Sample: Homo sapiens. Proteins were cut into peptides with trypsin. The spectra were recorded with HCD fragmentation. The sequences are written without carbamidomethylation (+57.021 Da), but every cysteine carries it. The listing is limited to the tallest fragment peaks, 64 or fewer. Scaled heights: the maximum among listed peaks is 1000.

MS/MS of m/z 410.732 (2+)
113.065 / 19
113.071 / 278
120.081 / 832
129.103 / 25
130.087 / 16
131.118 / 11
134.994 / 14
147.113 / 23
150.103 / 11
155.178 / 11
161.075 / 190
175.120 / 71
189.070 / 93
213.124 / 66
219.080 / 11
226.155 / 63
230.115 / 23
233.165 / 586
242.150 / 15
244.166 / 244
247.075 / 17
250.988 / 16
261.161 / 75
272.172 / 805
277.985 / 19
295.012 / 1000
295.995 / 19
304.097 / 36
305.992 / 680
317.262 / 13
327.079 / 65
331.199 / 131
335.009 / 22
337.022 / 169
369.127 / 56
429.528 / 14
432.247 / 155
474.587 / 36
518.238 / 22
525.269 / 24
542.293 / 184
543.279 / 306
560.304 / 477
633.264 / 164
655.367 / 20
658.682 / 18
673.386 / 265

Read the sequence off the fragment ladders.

For the precursor at m/z 410.732 in charge state 2+, the neutral mass is 819.449 Da.

y series, read from the C-terminus, beginning at water plus a proton (19.018):
y1 147.113: +128.095 = K
y2 244.166: +97.053 = P
y3 331.199: +87.033 = S
y4 432.247: +101.048 = T
y5 560.304: +128.057 = Q
y6 673.386: +113.082 = L/I
Taking the last y ion from MH+ leaves 147.07 = F

Record: peptide FLQTSPK, matched; mass 819.449 Da, calculated. Telling L from I takes more than these masses.

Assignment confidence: 99%
Peaks accounted for: y1 (147.113), y2 (244.166), y3 (331.199), y4 (432.247), y5 (560.304), y6 (673.386), b2 (261.161), y1-H2O (129.103), y1-NH3 (130.087), y2-H2O (226.155), y5-H2O (542.293), y5-NH3 (543.279), a2 (233.165), int(QT) (230.115), int(LQ) (242.150), imm. F (120.081)